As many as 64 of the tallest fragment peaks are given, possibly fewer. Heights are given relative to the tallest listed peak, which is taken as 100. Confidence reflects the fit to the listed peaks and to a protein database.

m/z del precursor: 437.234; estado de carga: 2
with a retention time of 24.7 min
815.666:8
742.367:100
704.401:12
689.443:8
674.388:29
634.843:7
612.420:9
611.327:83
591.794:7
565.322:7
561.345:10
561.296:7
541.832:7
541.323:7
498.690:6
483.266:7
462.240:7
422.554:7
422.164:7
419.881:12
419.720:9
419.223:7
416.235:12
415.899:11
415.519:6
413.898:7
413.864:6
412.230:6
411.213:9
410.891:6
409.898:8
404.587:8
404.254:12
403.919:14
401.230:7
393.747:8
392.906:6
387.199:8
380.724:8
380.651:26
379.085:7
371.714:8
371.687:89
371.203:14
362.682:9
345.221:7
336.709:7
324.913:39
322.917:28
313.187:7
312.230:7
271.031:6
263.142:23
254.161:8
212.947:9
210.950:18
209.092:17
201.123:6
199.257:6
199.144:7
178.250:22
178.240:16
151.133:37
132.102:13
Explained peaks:
132.102 y1
263.142 y2
462.240 y5
254.161 b2
412.230 b4
483.266 b5
611.327 b7
742.367 b8
371.687 b8(2+)
362.682 b8-H2O(2+)
Interpretation: RPASAGAML - 99%
Mods: none; Bonds covered: 5 of 8; Species: Homo sapiens; Measured neutral mass: 872.453 Da; Stretches of unproven order: R1-P2, A3-S4, G6-A7

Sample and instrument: Sample source (organism): Homo sapiens. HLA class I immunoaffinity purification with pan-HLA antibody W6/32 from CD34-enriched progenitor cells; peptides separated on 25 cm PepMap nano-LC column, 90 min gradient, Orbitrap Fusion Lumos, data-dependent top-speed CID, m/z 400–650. The sample: material: CD34-enriched hematopoietic progenitor cells from mobilized blood; clinical group: benign (no hematological malignancy); extract: HLA class I peptides (W6/32 immunoaffinity); method: nano-LC-MS/MS, Orbitrap Fusion Lumos, CID, positive. Sample preparation did not include digestion with a protease. Acquired with CID fragmentation.